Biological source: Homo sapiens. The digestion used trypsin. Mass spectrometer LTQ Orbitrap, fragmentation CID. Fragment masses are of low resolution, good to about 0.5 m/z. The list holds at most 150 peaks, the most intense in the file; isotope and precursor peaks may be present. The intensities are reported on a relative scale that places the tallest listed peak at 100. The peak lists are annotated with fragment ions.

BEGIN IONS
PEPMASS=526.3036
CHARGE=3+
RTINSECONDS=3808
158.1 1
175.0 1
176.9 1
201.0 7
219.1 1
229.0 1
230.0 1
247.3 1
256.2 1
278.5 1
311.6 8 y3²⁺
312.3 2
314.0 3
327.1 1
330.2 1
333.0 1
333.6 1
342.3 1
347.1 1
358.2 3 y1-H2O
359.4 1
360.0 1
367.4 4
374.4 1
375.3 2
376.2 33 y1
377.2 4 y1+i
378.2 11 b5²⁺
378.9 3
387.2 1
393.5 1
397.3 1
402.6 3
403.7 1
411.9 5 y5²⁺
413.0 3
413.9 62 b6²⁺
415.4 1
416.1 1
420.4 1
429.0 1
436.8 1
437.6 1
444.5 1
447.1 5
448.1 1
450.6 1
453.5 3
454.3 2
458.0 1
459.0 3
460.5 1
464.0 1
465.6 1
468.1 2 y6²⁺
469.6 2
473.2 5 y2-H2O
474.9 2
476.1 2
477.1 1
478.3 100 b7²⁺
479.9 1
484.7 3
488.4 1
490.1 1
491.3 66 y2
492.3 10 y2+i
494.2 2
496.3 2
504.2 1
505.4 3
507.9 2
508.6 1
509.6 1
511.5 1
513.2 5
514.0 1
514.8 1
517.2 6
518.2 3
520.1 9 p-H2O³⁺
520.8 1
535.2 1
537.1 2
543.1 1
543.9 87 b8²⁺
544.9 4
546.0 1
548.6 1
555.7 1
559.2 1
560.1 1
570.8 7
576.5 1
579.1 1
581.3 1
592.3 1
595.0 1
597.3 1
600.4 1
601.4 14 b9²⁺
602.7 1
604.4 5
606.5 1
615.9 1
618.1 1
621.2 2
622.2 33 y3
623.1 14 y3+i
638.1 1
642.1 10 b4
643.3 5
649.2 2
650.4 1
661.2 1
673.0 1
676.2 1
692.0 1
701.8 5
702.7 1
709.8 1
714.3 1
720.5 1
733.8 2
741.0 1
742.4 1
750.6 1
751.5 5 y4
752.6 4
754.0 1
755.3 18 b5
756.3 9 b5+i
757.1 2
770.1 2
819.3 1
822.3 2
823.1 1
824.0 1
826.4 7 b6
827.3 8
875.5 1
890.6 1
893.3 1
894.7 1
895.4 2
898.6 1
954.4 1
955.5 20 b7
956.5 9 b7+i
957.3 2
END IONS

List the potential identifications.
#1 [TMT6plex]-EVALLAEMDK[TMT6plex]	0.99

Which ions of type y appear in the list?
y1, y2, y3, y4, y5 and y6.